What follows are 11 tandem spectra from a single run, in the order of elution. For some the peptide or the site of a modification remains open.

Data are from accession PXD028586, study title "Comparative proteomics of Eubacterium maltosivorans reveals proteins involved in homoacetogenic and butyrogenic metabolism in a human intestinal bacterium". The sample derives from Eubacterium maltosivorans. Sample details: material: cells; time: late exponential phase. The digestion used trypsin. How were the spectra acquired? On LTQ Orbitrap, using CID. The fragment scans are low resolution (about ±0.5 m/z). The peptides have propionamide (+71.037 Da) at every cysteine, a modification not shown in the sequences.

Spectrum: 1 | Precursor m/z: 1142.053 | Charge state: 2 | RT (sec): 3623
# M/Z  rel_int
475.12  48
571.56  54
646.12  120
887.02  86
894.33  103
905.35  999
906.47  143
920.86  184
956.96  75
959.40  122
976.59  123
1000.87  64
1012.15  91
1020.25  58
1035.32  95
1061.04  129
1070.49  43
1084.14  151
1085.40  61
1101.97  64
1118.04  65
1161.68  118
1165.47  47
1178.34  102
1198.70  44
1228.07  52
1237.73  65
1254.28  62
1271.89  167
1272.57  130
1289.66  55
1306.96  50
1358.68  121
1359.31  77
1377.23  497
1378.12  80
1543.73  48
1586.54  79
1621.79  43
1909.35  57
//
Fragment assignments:
mz,ion
475.12,y4
905.35,y8 or b9
920.86,y16(2+)
959.40,y9-NH3
976.59,y9
1035.32,y19(2+)
1165.47,a11
1289.66,b12-NH3
1377.23,y12
1378.12,y12 M+1
1621.79,b15
Interpretation: VISAASCTTNCLAPM[+15.9949]ADTLNK via the M+1 peak
P(correct): 0.90
Calculated monoisotopic mass: 2281.0752 Da; Matched intensity: 48%; Bond coverage: 6 of 20; Protein match: Glyceraldehyde-3-phosphate dehydrogenase (gap, A0A4P9CD46); Order taken from the database: V1-I2, S3-A5, S6-T9, N10-L12, A13-M15, A16-D17, T18-K21

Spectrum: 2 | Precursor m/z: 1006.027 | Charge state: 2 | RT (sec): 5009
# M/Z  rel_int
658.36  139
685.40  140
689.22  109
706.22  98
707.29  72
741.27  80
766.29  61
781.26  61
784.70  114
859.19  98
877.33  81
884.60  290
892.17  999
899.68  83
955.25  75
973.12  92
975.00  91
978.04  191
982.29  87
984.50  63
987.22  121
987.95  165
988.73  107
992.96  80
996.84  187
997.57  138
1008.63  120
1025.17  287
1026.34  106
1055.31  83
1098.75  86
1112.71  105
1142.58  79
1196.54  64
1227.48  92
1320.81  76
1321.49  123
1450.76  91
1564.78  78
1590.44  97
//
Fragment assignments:
mz,ion
658.36,y6
766.29,b8-NH3
884.60,y8
892.17,y17(2+)
1098.75,y10
1227.48,y11
Interpretation: QVPGTSNVEVDPETGVLIR via the M+1 peak
P(correct): 0.55
Next best: Q[+0.9840]VPGTSNVEVDPETGVLIR - 0.20; QVPGTSN[+0.9840]VEVDPETGVLIR - 0.10
Protein match: Electron transfer flavoprotein small subunit (CPZ25_002235, A0A4P9C478)

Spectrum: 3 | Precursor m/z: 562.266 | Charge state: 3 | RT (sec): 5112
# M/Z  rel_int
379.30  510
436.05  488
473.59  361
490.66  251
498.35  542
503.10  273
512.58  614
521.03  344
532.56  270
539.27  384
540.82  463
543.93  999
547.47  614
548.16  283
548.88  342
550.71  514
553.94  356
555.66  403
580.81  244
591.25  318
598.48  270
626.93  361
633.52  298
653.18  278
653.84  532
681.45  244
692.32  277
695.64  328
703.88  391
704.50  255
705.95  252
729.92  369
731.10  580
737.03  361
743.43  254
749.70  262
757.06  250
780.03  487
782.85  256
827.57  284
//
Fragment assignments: nothing assigned
Interpretation: none found

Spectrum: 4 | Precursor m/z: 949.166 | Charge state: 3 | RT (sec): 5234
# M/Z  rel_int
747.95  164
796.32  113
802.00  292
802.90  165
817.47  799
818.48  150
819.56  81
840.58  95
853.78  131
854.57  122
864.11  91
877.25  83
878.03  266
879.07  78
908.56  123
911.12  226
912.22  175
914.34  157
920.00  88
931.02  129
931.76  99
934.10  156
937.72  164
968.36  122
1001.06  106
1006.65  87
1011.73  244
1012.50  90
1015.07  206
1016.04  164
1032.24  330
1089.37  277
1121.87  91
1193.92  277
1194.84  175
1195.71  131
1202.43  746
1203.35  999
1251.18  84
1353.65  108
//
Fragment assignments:
mz,ion
817.47,y8
818.48,y8 M+1
878.03,y26(3+)
968.36,y20(2+)
1011.73,y10
1015.07,b20(2+)
1032.24,y21(2+)
1202.43,y24(2+)
Interpretation: TLNIPEDKLNVN[+0.9840]GGAIALGHPVGASGCR
P(correct): 0.45
Next best: TLNIPEDKLN[+0.9840]VNGGAIALGHPVGASGCR - 0.15
Too few site-determining ions to place the modification firmly.

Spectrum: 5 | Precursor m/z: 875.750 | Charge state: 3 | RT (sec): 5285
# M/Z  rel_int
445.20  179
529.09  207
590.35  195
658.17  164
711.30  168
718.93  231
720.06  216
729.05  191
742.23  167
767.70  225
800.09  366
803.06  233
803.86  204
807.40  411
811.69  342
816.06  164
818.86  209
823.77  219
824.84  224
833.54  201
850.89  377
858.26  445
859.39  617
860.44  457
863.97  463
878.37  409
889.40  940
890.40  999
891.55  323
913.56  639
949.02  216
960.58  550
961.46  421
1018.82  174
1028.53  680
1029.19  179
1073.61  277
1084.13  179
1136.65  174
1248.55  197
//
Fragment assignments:
mz,ion
445.20,y8(2+)
590.35,y5
658.17,b6
711.30,b7-H2O
824.84,b15-NH3(2+) or b15-H2O(2+)
833.54,b15(2+)
889.40,y8
913.56,y16(2+)
949.02,y17(2+)
960.58,y9
961.46,y9 M+1
1018.82,b19(2+) or y19-H2O(2+)
1073.61,y10
Interpretation: DDKVISAASCTTN[+0.9840]CLAPMADTLNK
P(correct): 0.80

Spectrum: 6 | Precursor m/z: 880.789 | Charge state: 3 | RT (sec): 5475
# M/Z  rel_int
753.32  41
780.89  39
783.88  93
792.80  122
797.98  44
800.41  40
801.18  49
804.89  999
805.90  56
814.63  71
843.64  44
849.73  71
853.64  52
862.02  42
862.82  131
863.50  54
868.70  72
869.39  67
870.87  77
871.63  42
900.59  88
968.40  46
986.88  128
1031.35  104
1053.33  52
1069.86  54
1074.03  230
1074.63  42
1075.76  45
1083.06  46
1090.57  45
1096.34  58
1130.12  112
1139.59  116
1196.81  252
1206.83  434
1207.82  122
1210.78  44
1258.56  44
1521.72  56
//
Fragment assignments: nothing assigned
Interpretation: unknown

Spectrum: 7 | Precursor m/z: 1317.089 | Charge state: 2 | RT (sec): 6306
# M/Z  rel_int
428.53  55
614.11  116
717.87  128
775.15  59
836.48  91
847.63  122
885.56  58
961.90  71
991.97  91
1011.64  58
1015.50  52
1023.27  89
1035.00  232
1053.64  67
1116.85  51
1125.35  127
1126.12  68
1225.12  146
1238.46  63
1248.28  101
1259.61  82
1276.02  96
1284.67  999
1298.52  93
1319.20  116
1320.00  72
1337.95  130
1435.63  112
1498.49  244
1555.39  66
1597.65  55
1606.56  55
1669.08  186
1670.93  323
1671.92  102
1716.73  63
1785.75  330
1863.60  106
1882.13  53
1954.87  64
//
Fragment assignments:
mz,ion
614.11,y6
717.87,b7
1023.27,y19(2+)
1125.35,y11
1238.46,y12
1259.61,y23(2+)
1498.49,y14
1670.93,y16
1671.92,y16 M+1
1785.75,y17
1863.60,b18-H2O
Interpretation: GGPIFDMEDGDMEIGM[+15.9949]GIHGEPGVR via the M+1 peak
P(correct): 0.90
Calculated monoisotopic mass: 2631.1404 Da; Matched intensity: 33%; Bond coverage: 9 of 24; Protein match: Dihydroxyacetone kinase subunit DhaK (CPZ25_014550, A0A4P9CD33); Order taken from the database: P3-D6, G10-D11, M12-E13, G15-H19, G20-R25

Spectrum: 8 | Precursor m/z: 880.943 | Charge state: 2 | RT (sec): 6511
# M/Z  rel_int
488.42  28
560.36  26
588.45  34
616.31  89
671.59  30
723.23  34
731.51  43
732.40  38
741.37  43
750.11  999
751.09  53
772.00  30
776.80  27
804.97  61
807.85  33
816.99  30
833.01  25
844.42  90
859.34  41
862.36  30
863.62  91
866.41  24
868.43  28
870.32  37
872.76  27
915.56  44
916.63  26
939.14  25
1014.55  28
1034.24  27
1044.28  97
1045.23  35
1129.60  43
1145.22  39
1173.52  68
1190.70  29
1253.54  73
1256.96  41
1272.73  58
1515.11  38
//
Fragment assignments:
mz,ion
616.31,y5
816.99,y15(2+)
844.42,y7
1173.52,y10-H2O
Interpretation: QIVDGGTMDEVIDQLK
P(correct): 0.25

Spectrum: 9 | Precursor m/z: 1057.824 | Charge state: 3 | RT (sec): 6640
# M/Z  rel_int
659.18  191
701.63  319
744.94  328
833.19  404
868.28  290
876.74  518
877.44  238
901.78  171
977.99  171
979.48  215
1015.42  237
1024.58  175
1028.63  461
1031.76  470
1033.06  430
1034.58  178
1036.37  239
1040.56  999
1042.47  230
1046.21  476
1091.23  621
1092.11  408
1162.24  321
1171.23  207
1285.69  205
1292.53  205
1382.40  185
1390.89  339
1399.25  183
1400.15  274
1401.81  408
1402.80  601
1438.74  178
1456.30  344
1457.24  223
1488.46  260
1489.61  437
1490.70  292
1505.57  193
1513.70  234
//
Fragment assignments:
mz,ion
877.44,y15(2+)
979.48,y8
1015.42,b9
1028.63,y19(2+)
1040.56,b20(2+)
1285.69,b24(2+) or y24(2+)
1402.80,y12
1456.30,b27(2+)
1489.61,y13
1490.70,y13 M+1
Interpretation: AYDHDEGLNTGGMGTYSPNVLFDN[+0.9840]EVLNK
P(correct): 0.40
Next best: AYDHDEGLNTGGMGTYSPNVLFDNEVLN[+0.9840]K - 0.25
Too few site-determining ions to place the modification firmly.

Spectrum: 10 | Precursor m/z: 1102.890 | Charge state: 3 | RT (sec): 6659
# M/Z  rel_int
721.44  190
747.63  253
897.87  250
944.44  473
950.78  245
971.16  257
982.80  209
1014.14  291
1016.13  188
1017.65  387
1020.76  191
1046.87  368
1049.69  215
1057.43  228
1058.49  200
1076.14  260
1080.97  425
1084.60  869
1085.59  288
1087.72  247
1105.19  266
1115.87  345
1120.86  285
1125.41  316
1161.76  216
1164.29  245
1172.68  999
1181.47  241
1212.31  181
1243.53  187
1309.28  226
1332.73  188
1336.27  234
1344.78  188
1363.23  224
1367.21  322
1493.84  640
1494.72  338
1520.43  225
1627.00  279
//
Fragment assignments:
mz,ion
747.63,y14(2+)
944.44,y9
950.78,b18(2+)
1057.43,y10
1087.72,b20-H2O(2+)
1125.41,b21(2+)
1172.68,b22-H2O(2+)
1243.53,y12
1336.27,b25-H2O(2+)
1493.84,y14
1494.72,y14 M+1
1627.00,b15
Interpretation: IVLTSEQIEGDADRVSVSYEGLPDDLSVGNK via the M+1 peak
P(correct): 0.90
Calculated monoisotopic mass: 3304.6311 Da; Matched intensity: 36%; Bond coverage: 6 of 30; Protein match: Pyruvate kinase (pyk, A0A4P9C721); Order taken from the database: I1-V15, S16-V17, E20-G21, P23-K31

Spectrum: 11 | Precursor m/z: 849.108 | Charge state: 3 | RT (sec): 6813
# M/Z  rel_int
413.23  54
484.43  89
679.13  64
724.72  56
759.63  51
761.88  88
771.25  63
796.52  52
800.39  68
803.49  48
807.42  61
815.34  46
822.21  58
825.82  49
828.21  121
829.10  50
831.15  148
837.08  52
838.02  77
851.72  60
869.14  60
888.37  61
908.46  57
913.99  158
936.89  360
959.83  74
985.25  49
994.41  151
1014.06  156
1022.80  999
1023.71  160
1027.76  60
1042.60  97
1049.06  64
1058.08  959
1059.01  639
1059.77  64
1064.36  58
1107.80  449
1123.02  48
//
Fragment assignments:
mz,ion
831.15,b9
936.89,y18(2+)
994.41,y19(2+)
1022.80,y20(2+)
1042.60,y9
1058.08,y21(2+)
1107.80,y22(2+)
Interpretation: TNDVAGDGTTTATLLAQAIVREGNR via the M+1 peak
P(correct): 0.45
Next best: TNDVAGDGTTTATLLAQAIVREGN[+0.9840]R - 0.15; TNDVAGDGTTTATLLAQ[+0.9840]AIVREGNR - 0.15; TN[+0.9840]DVAGDGTTTATLLAQAIVREGNR - 0.05
Protein match: Chaperonin GroEL (groL, A0A4P9CBZ7)